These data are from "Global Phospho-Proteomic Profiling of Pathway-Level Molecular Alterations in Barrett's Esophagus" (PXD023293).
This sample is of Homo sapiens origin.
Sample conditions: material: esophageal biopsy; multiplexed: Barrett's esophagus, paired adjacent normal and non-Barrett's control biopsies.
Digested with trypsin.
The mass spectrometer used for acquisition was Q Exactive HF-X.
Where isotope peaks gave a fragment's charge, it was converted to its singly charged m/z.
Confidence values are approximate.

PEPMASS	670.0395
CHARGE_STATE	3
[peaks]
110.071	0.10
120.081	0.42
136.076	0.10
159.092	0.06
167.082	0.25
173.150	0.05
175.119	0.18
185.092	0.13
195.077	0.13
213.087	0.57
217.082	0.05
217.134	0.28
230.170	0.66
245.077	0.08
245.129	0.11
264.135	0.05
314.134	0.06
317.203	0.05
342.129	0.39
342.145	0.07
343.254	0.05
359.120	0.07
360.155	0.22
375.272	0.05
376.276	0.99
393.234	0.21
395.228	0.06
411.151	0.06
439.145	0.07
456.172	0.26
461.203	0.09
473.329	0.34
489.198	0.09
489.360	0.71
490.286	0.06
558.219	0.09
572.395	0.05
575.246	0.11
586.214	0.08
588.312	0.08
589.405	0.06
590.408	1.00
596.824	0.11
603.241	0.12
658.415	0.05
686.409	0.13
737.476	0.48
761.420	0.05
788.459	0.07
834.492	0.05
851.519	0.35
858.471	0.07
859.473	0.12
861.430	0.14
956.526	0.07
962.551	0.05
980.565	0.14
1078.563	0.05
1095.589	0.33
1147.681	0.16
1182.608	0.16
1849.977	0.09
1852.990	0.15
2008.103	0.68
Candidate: [+229.1629]-SWTAADMAAQITK[+229.1629]R
Probability correct: 60%
Fragment matches:
y1: 175.12
y8: 1147.68
b1: 317.20
b6: 861.43
p: 2008.10
imm(W): 159.09
tag ion: 230.17